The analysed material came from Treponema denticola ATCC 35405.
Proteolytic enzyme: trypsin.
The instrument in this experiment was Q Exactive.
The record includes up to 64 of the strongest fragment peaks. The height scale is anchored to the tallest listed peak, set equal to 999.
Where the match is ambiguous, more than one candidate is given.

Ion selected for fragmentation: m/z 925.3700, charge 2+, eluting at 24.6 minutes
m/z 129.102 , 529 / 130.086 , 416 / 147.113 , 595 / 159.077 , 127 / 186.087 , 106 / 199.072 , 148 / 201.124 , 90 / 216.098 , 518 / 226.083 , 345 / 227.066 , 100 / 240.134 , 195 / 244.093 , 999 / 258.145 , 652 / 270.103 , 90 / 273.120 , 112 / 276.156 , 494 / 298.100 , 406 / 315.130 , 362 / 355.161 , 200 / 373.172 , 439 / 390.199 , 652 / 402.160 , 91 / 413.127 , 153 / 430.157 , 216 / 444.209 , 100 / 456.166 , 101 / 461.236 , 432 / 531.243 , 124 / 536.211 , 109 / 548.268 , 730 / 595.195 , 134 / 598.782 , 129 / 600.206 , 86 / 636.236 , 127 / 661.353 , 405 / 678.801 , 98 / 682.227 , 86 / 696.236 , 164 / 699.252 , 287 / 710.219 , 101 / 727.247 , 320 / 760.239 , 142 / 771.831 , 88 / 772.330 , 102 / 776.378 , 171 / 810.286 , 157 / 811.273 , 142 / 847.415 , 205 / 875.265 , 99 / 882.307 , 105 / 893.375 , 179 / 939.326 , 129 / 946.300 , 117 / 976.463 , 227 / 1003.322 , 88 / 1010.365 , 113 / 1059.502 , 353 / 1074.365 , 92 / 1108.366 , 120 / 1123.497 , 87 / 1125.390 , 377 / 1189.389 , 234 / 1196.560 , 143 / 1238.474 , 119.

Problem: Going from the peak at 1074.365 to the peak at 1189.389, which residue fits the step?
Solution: The separation is 115.024, consistent with aspartate (D) at residue mass 115.027.

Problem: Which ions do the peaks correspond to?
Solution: y1 +K (147.113), y2 +E (276.156), y3 +N (390.199), y4 +A (461.236), y5 +S (548.268), y6 +I (661.353), y7 +D (776.378), y8 +A (847.415), y9 +E (976.463), y10 +M[Oxidation] (1123.497), b2 +NE (244.093), b3 +A (315.130), b4 +D (430.157), b6 +C[Carbamidomethyl]H (727.247), b8 +M[Oxidation]E (1003.322), b9 +A (1074.365), b10 +D (1189.389), b10²⁺ (595.195), y1-H2O (129.102), y1-NH3 (130.086), y2-H2O (258.145), y3-NH3 (373.172), y4-NH3 (444.209), y5-NH3 (531.243), y10-CH4SO (1059.502), y11-CH4SO (1196.560), b2-H2O (226.083), b2-NH3 (227.066), b4-NH3 (413.127), b6-NH3 (710.219), b7-CH4SO (810.286), b8-CH4SO (939.326), b9-CH4SO (1010.365), b10-CH4SO (1125.390), b11-CH4SO (1238.474), a2 (216.098), a4 (402.160), a6 (699.252), prec-CH4SO²⁺ (893.375), internal SA (159.077), internal AN (186.087), internal IS (201.124), internal C[Carbamidomethyl]H-CO (270.103), internal SAN (273.120), internal C[Carbamidomethyl]H (298.100)

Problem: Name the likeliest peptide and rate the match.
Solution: NEADC[Carbamidomethyl]HM[Oxidation]EADISANEK
Match confidence: firm, 99%

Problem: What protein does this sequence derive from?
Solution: Pathogen-specific surface antigen, putative (TDE_1511, Q73MJ7), residues 89 to 104.